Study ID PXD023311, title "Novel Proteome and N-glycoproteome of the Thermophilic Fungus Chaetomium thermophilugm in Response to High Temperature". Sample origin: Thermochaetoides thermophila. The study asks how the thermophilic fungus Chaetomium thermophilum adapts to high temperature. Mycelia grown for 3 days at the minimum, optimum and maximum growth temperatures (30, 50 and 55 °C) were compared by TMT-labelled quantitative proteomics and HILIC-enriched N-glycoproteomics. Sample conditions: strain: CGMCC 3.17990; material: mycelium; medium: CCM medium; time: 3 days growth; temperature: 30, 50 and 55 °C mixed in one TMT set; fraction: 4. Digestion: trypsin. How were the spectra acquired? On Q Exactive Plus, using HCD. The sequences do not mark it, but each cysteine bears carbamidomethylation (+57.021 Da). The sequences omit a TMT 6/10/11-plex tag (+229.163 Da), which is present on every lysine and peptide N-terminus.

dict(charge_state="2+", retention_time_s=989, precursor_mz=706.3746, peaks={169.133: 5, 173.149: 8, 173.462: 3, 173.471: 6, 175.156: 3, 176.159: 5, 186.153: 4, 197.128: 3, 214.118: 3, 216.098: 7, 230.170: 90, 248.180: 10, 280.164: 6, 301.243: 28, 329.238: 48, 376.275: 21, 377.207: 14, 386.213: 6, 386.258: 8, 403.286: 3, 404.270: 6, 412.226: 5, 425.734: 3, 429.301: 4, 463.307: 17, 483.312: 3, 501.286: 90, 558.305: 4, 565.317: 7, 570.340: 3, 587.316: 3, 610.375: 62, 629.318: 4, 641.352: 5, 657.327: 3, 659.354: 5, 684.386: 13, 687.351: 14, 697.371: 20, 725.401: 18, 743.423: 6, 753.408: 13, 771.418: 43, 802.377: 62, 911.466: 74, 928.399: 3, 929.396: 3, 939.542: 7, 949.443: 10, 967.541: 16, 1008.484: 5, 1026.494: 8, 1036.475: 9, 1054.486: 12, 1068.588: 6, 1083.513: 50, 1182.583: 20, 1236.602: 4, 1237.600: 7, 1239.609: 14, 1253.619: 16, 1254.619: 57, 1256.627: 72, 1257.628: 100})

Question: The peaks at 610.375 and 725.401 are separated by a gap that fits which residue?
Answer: The residue matching the gap of 115.026 is aspartate (D), residue mass 115.027.

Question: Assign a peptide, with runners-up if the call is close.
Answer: VGN[+0.9840]GEDFSK (confident, 99%)

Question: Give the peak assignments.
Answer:
  376.28 y1
  463.31 y2
  610.38 y3
  725.40 y4
  911.47 y6
  1026.49 y7
  1083.51 y8
  329.24 b1
  386.26 b2
  501.29 b3
  558.31 b4
  687.35 b5
  802.38 b6
  949.44 b7
  1036.48 b8
  1008.48 y7-H2O
  301.24 a1
  659.35 a5
  697.37 precursor-H2O++
  230.17 tag ion

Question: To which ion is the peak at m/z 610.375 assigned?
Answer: Peak m/z 610.375 -> y3: the last 3 residues (FSK), charge 1+.

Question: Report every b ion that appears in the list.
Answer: b1, b2, b3, b4, b5, b6, b7 and b8.